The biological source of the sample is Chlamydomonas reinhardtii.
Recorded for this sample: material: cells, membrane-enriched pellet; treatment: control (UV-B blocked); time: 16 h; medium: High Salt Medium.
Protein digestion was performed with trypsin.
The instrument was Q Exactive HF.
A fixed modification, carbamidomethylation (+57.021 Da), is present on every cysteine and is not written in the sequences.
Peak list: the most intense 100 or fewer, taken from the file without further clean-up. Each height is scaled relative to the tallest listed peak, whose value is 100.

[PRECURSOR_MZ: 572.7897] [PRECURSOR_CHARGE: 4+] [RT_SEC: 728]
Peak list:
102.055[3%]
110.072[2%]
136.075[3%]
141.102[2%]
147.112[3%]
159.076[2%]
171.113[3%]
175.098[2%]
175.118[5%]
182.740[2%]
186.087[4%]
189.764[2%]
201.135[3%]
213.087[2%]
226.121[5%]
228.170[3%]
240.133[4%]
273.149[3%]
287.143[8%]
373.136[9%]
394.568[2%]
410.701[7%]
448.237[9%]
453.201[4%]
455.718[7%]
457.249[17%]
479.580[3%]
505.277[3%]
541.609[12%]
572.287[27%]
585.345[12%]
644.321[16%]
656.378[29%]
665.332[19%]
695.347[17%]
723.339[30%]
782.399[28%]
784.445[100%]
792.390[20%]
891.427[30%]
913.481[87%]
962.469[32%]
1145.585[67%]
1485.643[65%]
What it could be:
* GAGEPERGPGEPAAVEGAAGRPAGK (90%)
Mods: none
Elemental formula: C95H154N32O34
Backbone bonds with an ion: 6 of 24
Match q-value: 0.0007
Peak assignments:
m/z 102.055: immonium E
m/z 147.112: y1
m/z 186.087: b3
m/z 240.133: PAA internal
m/z 448.237: y10-H2O^2+
m/z 457.249: y10^2+
m/z 585.345: y6
m/z 656.378: y7
m/z 784.445: y9
m/z 913.481: y10